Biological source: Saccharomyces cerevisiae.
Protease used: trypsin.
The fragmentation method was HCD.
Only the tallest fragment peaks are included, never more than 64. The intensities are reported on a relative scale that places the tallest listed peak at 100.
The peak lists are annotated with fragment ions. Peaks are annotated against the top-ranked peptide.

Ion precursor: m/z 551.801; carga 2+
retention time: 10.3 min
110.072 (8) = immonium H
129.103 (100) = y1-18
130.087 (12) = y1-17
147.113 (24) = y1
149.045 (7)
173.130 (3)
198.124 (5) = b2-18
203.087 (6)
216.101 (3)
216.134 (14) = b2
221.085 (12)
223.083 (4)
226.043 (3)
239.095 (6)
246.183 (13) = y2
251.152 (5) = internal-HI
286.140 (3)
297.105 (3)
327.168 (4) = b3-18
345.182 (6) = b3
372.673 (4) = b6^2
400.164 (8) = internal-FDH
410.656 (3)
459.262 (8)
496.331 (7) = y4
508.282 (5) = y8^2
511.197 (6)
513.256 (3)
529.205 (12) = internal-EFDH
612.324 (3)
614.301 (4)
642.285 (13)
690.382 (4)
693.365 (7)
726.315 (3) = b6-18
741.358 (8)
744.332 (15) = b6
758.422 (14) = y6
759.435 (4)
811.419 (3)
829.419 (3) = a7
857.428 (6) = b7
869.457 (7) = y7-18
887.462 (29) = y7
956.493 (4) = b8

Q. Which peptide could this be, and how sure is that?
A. SKEFDHIVK (near certain, 99%)

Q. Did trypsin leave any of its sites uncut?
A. Cleavage did not occur after K2; the total is 1.

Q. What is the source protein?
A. Fumarate hydratase, mitochondrial (FUM1, P08417), residues 200 to 208.